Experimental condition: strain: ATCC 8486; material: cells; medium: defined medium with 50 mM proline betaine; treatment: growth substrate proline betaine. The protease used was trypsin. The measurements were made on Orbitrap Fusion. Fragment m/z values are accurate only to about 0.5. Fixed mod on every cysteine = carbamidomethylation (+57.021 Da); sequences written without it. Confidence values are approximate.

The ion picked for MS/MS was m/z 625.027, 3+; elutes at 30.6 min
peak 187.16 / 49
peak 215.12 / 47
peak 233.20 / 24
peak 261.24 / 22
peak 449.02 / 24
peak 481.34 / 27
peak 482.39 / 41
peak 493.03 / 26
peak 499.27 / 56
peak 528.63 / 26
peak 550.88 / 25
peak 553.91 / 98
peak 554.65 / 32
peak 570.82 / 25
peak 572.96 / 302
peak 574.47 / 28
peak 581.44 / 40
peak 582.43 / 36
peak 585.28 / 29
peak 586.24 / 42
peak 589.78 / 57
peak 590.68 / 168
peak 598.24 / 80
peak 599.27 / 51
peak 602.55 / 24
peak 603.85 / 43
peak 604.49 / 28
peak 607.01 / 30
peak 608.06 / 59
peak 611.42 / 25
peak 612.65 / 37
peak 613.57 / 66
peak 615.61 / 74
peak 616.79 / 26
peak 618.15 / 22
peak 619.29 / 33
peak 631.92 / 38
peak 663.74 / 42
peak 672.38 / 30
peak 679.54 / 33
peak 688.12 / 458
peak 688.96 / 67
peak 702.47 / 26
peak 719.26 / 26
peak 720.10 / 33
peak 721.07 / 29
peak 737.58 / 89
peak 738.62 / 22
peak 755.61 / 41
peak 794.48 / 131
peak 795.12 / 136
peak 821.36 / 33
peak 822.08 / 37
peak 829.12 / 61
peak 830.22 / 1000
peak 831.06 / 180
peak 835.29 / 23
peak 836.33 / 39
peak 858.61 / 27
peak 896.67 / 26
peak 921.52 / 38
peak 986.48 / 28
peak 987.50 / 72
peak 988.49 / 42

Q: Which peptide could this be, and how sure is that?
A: TLANVINNHPGELVLLR [0.99]

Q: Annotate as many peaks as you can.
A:
* 613.57 = y5
* 896.67 = y8
* 574.47 = y10 2+
* 688.12 = y12 2+
* 737.58 = y13 2+
* 794.48 = y14 2+
* 830.22 = y15 2+
* 553.91 = y15 3+
* 215.12 = b2
* 499.27 = b5
* 187.16 = a2

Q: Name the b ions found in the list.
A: b2 and b5.